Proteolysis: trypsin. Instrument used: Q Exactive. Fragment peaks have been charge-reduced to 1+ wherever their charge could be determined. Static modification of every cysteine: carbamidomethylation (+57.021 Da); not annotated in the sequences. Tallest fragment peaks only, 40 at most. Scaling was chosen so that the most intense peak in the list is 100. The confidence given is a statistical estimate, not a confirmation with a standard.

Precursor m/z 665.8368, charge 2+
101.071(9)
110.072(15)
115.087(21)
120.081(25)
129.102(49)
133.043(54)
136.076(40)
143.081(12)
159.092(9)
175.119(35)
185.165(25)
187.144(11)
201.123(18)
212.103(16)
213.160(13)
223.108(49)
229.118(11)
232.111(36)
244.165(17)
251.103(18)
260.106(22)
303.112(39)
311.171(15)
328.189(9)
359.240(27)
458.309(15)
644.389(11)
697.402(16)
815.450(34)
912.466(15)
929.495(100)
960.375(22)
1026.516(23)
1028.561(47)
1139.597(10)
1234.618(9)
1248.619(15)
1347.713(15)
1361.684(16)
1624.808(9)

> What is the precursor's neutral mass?
1329.659 Da. Working: subtract the proton mass 1.00728 from the m/z, then multiply by 2.

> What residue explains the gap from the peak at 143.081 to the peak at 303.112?
For a gap of 160.031, the match is cysteine (C) with carbamidomethylation, with residue mass 160.031.

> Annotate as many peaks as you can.
  175.119 y1 +R
  359.240 y3 +AI
  458.309 y4 +V
  644.389 y5 +W
  815.450 y7 +GN
  929.495 y8 +N
  1028.561 y9 +V
  143.081 b1 +(+43.01)-V
  303.112 b2 +C
  912.466 y8-NH3
  115.087 a1
  133.043 imm(C(cam))
  159.092 imm(W)

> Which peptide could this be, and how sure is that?
(+43.01)-VCVNGNWVAIR 85%

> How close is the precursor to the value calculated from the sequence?
Theoretical m/z 665.8379; mass error -1.6 ppm.

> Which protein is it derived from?
Malate dehydrogenase, cytoplasmic (NEMVEDRAFT_v1g185681, A7S4V3), residues 200 to 210.

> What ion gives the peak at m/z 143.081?
m/z: 143.081 | Ion: b1 | Description: the first residue (V), charge 1+